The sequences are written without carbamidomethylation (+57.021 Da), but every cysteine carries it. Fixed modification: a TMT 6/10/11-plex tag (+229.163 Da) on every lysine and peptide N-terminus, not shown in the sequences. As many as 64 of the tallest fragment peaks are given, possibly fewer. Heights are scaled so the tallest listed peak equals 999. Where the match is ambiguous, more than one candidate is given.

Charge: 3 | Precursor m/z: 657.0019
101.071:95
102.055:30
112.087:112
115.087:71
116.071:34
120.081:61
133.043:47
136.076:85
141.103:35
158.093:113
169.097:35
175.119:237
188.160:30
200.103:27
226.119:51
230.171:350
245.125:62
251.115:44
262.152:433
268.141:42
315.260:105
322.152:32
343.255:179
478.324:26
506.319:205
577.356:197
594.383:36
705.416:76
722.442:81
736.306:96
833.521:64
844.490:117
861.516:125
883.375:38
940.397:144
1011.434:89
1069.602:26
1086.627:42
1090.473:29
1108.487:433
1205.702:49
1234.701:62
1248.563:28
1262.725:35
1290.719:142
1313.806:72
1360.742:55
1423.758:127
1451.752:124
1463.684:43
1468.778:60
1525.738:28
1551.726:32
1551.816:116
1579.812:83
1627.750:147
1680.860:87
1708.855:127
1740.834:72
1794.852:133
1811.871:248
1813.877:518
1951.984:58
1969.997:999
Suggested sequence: LYAQRPAGFGCQESR
Reliability: 0.99
Also possible: nothing close
PTMs: only the fixed ones
Mass error: +0.0 ppm
Intensity explained: 53%
Backbone bonds with an ion: 12 of 14
Observed mass: 1967.984 Da
Explained peaks:
immonium Q	101.071
immonium E	102.055
immonium R-NH3	112.087
immonium F	120.081
immonium C(cam)	133.043
immonium Y	136.076
int. PA-CO	141.103
y1-NH3	158.093
int. PA	169.097
y1	175.119
int. AQ	200.103
int. PAG	226.119
tag ion	230.171
y2-NH3	245.125
y2	262.152
a1	315.260
b1	343.255
a2	478.324
b2	506.319
b3	577.356
b4	705.416
y6	736.306
a5	833.521
b5-NH3	844.490
b5	861.516
y7	883.375
y8	940.397
y9	1011.434
b8-NH3	1069.602
b8	1086.627
y10-H2O	1090.473
y10	1108.487
a10	1262.725
b10	1290.719
y13	1463.684

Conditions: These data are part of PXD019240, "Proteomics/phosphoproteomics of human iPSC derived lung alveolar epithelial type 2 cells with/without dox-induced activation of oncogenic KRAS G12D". The sample was prepared from Homo sapiens. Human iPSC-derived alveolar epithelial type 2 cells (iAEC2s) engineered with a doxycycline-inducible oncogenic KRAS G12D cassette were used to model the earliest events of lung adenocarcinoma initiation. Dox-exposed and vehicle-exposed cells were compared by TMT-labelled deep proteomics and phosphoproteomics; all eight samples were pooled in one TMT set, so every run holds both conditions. Experimental condition: strain: iPSC line with NKX2-1 GFP and SFTPC tdTomato reporters; material: iPSC-derived alveolar epithelial type 2 cells; genotype: doxycycline-inducible KRAS G12D in AAVS1; extract: whole proteome; tmt mix: doxycycline vs vehicle. Protease for the digest: trypsin. The peptides were measured on Q Exactive HF-X. Fragments with a clear isotope pattern were recalculated as singly charged ions.